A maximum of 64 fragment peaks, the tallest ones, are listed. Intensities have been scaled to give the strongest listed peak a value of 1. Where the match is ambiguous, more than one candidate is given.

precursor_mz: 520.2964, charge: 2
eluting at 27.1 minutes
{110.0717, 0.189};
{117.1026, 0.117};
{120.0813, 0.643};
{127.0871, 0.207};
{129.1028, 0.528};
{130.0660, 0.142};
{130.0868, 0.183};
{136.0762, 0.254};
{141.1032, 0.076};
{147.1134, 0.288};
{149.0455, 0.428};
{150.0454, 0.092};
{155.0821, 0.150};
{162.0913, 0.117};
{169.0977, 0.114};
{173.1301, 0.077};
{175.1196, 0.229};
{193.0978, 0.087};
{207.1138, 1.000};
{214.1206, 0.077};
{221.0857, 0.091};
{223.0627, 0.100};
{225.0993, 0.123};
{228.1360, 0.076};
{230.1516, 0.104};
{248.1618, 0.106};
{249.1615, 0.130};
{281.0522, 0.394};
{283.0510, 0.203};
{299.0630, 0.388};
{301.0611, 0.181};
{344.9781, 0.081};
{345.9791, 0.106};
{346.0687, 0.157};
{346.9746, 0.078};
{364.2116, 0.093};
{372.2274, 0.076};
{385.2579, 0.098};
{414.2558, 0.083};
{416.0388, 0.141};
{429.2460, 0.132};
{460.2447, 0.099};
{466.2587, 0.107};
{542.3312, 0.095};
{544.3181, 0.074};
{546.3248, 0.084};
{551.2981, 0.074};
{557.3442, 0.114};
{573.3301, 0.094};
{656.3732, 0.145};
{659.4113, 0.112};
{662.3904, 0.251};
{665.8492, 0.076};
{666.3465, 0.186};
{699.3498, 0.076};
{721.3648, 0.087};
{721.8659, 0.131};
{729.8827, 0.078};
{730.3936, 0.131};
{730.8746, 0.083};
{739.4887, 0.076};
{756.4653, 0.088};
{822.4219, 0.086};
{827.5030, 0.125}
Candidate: GPETLIGPGAK (confidence 0.90)
Calculated monoisotopic mass: 1038.5710 Da | Precursor mass error: +7.0 ppm | Matched intensity: 17% | Backbone bonds with an ion: 6 of 10 | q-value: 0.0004 | Protein: Cytochrome c oxidase subunit 4, mitochondrial (COX4, P04037) | Organism: Saccharomyces cerevisiae | Peptide ends: one end was not made by the enzyme | Stretches of unproven order: G1-P2, T4-L5, P8-A10
Peak identities:
y1: 147.1134
y4: 372.2274
y5: 429.2460
y6: 542.3312
y8: 756.4653
b2: 155.0821
y1-H2O: 129.1028
y1-NH3: 130.0868
a2: 127.0871

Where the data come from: The analysed material came from Saccharomyces cerevisiae. Experimental condition: material: mitochondria; genotype: fmp40 deletion; method: Orbitrap Exploris 480, DDA positive mode. Digestion: trypsin. MS2 fragmentation method: HCD.